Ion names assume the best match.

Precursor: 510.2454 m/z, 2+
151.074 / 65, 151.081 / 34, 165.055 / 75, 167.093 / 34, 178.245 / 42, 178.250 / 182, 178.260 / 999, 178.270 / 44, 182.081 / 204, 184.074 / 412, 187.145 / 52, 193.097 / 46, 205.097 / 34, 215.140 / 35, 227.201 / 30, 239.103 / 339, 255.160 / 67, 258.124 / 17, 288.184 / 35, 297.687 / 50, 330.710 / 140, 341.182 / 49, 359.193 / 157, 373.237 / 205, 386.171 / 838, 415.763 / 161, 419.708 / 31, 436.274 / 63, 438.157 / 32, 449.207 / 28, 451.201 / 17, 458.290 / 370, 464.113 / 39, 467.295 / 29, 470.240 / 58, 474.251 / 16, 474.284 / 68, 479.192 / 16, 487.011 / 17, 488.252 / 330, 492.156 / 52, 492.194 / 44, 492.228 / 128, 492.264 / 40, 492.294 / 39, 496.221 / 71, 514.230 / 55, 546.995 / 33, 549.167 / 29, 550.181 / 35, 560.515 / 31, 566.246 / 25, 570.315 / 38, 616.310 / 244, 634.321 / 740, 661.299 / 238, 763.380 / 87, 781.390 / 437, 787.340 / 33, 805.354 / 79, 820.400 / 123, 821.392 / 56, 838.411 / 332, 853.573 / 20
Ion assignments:
* 182.081 = y1
* 187.145 = a2
* 205.097 = internal FG
* 215.140 = b2
* 239.103 = y2
* 341.182 = b4-H2O
* 359.193 = b4
* 386.171 = y3
* 488.252 = b5-H2O
* 496.221 = y4-H2O
* 514.230 = y4
* 616.310 = b6-H2O
* 634.321 = b6
* 661.299 = y5
* 763.380 = b7-H2O
* 781.390 = b7
* 787.340 = y7-H2O
* 805.354 = y7
* 820.400 = b8-H2O
* 821.392 = b8-NH3
* 838.411 = b8
Proposed sequence: TIGSFQFGY (99%)
Molecular formula: C49H66N10O14
Precursor mass error: +0.2 ppm
Explained intensity: 54%
Backbone bonds with an ion: 6 of 8
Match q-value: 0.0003
Measured neutral mass: 1018.476 Da
Residues whose order the peaks leave open: T1-I2, G3-S4

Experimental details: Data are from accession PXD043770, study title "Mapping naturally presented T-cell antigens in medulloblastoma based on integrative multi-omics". The sample was sourced from Homo sapiens. Recorded for this sample: material: brain tumor tissue; clinical group: medulloblastoma; extract: HLA class I immunoprecipitation (W6/32). Protease treatment was omitted before the peptides were measured. Fragmentation: CID; instrument: Orbitrap Fusion Lumos.